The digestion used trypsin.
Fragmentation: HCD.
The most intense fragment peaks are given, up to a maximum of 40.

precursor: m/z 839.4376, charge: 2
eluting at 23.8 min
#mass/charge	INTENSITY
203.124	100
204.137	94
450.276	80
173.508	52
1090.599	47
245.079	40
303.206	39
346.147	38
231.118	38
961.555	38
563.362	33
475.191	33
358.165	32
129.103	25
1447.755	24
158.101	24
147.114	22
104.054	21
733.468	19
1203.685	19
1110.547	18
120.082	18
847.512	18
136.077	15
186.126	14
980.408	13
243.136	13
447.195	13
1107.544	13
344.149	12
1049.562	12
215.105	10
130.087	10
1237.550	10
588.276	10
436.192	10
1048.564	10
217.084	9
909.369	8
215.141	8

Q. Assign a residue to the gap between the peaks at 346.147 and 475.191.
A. The peaks are 129.044 apart, matching glutamate (E) with residue mass 129.043.

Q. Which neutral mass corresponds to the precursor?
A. Applying (m/z − 1.00728) × 2 yields 1676.861 Da.

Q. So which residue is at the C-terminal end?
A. K, lysine.

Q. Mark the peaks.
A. 104.054 is M immonium, 120.082 is F immonium, 129.103 is y1-H2O, 130.087 is y1-NH3, 147.114 is y1, 186.126 is y2-H2O, 203.124 is a2, 204.137 is y2, 215.105 is internal-VD, 215.141 is internal-EL-CO, 217.084 is internal-DE-CO, 231.118 is b2, 243.136 is internal-EL, 245.079 is internal-DE, 303.206 is y3, 344.149 is internal-VDE, 346.147 is b3, 358.165 is internal-DEL, 447.195 is a4, 450.276 is y4, 475.191 is b4, 563.362 is y5, 588.276 is b5, 733.468 is y7, 847.512 is y8, 961.555 is y9, 1090.599 is y10, 1203.685 is y11, 1447.755 is y13

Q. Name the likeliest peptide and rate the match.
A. MVDELENNGLIFVGK
Confidence: 99%

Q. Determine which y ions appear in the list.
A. y1, y2, y3, y4, y5, y7, y8, y9, y10, y11 and y13.

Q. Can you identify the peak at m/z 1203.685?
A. At m/z 1203.685 the ion is y11, which denotes the last 11 residues (LENNGLIFVGK), charge 1+.